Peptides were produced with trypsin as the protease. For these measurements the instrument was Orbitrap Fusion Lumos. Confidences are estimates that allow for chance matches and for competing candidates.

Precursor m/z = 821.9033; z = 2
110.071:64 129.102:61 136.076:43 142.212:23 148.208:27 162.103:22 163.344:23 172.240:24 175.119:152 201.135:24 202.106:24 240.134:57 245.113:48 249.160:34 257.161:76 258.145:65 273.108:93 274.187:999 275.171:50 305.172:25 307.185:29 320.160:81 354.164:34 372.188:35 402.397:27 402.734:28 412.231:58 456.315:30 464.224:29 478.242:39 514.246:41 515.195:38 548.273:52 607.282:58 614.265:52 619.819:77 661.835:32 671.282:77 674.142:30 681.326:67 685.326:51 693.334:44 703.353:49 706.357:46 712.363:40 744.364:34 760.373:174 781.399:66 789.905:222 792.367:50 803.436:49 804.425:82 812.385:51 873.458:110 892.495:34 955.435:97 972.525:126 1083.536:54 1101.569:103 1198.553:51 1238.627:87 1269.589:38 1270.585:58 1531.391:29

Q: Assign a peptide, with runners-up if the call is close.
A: GVTM(ox)HEVIGGFSHQK, 0.99

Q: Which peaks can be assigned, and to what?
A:
| m/z | ion |
|---|---|
| 275.171 | y2 |
| 412.231 | y3 |
| 703.353 | y6 |
| 760.373 | y7 |
| 873.458 | y8 |
| 972.525 | y9 |
| 1101.569 | y10 |
| 1238.627 | y11 |
| 619.819 | y11++ |
| 693.334 | y12++ |
| 258.145 | b3 |
| 671.282 | b6 |
| 257.161 | y2-H2O |
| 240.134 | b3-H2O |
| 478.242 | b5-CH4SO |
| 706.357 | b7-CH4SO |
| 607.282 | b12-H2O++ |
| 129.102 | a2 |
| 789.905 | precursor-CH4SO++ |
| 515.195 | int TM(ox)HE |
| 110.071 | imm(H) |